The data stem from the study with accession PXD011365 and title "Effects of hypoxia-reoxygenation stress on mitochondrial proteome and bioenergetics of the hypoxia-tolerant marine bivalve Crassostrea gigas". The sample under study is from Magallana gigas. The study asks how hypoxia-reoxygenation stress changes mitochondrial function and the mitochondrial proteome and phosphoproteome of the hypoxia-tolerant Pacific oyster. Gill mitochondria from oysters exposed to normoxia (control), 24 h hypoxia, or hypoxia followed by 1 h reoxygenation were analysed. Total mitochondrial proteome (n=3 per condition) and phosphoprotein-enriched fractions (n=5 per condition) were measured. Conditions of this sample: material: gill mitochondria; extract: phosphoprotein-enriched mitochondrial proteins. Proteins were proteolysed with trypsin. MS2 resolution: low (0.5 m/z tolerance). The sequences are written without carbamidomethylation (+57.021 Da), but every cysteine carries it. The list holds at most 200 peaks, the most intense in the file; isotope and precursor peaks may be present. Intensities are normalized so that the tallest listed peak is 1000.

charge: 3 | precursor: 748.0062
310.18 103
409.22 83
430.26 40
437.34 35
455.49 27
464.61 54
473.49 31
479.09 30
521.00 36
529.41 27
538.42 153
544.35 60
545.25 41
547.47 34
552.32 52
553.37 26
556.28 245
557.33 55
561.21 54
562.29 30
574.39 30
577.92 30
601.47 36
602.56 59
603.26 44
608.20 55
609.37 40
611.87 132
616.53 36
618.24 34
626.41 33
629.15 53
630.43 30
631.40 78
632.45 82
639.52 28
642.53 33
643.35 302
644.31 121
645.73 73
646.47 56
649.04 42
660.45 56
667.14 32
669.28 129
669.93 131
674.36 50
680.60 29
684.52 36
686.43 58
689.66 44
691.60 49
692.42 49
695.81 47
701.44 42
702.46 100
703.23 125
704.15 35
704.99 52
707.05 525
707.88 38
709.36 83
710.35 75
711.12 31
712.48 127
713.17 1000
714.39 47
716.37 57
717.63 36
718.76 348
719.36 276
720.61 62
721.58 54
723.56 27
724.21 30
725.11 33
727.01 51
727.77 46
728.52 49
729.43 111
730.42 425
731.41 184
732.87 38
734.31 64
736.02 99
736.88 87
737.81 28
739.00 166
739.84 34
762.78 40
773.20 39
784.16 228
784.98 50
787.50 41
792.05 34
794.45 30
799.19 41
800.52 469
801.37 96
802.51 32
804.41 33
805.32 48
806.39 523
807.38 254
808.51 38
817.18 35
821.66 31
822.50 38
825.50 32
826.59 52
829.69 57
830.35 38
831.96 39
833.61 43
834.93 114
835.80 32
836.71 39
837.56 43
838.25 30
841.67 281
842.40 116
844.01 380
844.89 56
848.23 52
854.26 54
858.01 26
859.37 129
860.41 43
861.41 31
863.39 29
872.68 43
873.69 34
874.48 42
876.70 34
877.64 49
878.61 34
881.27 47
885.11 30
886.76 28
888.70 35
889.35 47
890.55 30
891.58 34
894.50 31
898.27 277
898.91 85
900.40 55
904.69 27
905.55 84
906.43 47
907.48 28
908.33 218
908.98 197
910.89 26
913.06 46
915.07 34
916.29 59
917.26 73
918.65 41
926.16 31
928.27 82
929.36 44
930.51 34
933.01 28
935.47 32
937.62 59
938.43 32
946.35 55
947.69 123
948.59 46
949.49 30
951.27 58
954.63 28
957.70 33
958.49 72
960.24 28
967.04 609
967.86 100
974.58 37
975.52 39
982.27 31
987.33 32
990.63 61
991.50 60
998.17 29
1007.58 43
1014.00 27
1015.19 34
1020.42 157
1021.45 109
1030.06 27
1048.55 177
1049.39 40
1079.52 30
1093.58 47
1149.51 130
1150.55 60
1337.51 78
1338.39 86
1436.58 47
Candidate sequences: {"NM[+15.9949]PANSVESFEDVYSFVYK": 0.99}
Precursor mass error: +1.4 ppm | Share of listed intensity explained: 43% | Cleavages seen: 12 of 18 | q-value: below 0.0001
Ions assigned:
  310.18 y2
  409.22 y3
  538.42 b10-H2O++ or y4-H2O
  556.28 y4
  557.33 y4 isotope
  611.87 b11++
  643.35 y5
  644.31 y5 isotope
  669.28 b12++
  713.17 b7-NH3
  718.76 b13++
  730.42 b7
  731.41 b7 isotope
  800.52 b14++
  806.39 y6
  807.38 y6 isotope
  834.93 b15-H2O++
  842.40 b8-NH3
  844.01 b15++
  859.37 b8
  860.41 b8 isotope
  905.55 y7
  906.43 y7 isotope
  908.33 b16-H2O++
  946.35 b9
  967.04 b17++
  1020.42 y8
  1021.45 y8 isotope
  1048.55 b18++
  1149.51 y9
  1150.55 y9 isotope
  1337.51 b12
  1436.58 b13